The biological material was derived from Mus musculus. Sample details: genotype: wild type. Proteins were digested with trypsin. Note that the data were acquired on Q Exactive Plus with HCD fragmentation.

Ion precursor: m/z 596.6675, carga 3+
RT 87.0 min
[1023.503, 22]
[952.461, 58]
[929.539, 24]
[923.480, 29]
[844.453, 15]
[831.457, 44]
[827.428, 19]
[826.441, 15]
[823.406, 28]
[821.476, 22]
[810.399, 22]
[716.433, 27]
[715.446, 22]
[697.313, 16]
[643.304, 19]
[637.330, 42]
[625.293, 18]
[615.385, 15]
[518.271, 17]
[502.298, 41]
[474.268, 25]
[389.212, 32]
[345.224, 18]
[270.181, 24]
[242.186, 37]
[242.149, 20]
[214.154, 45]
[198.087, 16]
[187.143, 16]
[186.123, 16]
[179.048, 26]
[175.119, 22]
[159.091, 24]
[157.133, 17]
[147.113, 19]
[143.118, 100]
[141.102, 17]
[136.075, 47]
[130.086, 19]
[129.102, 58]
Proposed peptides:
1) QTGK(+57.02)TSIAIDTIINQK - speculative, 20%
2) (+57.02)-QTGKTSIAIDTIINQK - speculative, 15%
The doubt is over which residue is modified.
Observed mass: 1786.981 Da
Peak labels for the first candidate: 129.102: y1-H2O, 130.086: y1-NH3, 147.113: y1, 389.212: y3, 502.298: y4, 615.385: y5, 643.304: b6-NH3, 716.433: y6, 826.441: b8-H2O, 827.428: b8-NH3, 831.457: y7, 844.453: b8